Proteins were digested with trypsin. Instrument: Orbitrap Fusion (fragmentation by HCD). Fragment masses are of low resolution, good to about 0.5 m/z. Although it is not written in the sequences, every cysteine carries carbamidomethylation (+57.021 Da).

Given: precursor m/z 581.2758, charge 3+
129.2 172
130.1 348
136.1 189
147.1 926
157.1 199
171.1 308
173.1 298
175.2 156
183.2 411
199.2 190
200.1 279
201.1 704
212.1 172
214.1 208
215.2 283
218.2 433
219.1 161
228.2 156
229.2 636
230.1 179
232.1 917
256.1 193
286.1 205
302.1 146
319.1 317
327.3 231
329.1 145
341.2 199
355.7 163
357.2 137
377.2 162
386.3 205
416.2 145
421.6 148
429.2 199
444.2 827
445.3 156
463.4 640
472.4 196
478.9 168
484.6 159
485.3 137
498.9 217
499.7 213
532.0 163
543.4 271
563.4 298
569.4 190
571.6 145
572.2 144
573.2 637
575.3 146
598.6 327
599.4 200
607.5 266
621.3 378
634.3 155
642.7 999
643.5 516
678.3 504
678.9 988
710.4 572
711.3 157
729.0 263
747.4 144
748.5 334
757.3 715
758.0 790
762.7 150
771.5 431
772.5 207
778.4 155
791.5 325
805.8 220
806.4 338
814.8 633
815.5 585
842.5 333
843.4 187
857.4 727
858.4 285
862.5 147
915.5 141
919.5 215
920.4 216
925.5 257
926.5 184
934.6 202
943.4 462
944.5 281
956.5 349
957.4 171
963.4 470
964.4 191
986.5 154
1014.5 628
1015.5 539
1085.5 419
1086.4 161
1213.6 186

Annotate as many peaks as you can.
mz,ion
175.2,y1+ +R
232.1,y2+ +G
444.2,y4+ +PD
573.2,y5+ +E
710.4,y6+ +H
355.7,y6++
857.4,y7+ +F
956.5,y8+ +V
478.9,y8++
1085.5,y9+ +E
543.4,y9++
1213.6,y10+ +Q
607.5,y10++
642.7,y11++ +A
678.3,y12++ +A
729.0,y13++ +T
757.3,y14++ +G
814.8,y15++ +D
229.2,b2+ +LD
286.1,b3+ +G
157.1,y1-H2O+
214.1,y2-H2O+
215.2,y2-NH3+
329.1,y3-H2O+
201.1,a2+
429.2,y7++ or y11+++
575.3,p-H2O+++
445.3,y4+ iso1
711.3,y6+ iso1
858.4,y7+ iso1
957.4,y8+ iso1
1086.4,y9+ iso1

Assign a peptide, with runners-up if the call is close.
1. LDGTAAQEVFHEPDGR: 0.99

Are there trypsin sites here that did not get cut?
No missed cleavages.

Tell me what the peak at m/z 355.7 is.
The identity of the m/z 355.7 peak is y6++: the last 6 residues (HEPDGR), charge 2+.